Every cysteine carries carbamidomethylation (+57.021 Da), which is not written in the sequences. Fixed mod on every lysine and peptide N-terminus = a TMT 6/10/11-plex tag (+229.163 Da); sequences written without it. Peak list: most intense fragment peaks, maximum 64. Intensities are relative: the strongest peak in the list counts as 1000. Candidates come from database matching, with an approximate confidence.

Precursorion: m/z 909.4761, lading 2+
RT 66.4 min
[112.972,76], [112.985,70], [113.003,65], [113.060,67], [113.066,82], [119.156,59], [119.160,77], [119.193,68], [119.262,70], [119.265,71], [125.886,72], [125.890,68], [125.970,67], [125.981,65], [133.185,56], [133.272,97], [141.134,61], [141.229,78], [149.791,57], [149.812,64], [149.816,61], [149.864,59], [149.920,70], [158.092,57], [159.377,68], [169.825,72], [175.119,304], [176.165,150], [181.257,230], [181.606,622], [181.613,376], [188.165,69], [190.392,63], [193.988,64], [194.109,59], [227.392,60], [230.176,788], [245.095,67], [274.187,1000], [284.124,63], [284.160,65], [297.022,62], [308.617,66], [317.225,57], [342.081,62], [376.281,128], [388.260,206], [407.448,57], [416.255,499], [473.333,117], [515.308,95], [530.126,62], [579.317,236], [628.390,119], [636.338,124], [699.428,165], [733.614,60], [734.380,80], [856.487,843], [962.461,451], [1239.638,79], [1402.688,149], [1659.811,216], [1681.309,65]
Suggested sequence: WYGPNDPVSLADVR 90%
Molecular formula: C80[13C]4H125N20[15N]O24
Calculated mass: 1816.9311 Da
Error: +3.6 ppm
Intensity explained: 41%
Protein: Mannonate dehydratase (uxuA, Q8XEG9)
Precursor neutral mass: 1816.938 Da
Order not shown by the fragments: P4-D6, P7-D12
Peak identities: 175.12 y1, 274.19 y2, 856.49 y8, 1239.64 y12, 1402.69 y13, 416.26 b1, 579.32 b2, 636.34 b3, 962.46 b6, 158.09 y1-NH3, 388.26 a1, 284.16 PVS internal

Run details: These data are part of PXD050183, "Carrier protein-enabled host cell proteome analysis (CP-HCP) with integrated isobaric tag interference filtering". Species: Escherichia coli. Experimental condition: strain: DH5-alpha; material: cell lysate digest; medium: LB broth. Enzymatic digestion was performed using trypsin. Which instrument and fragmentation? Orbitrap Fusion and HCD.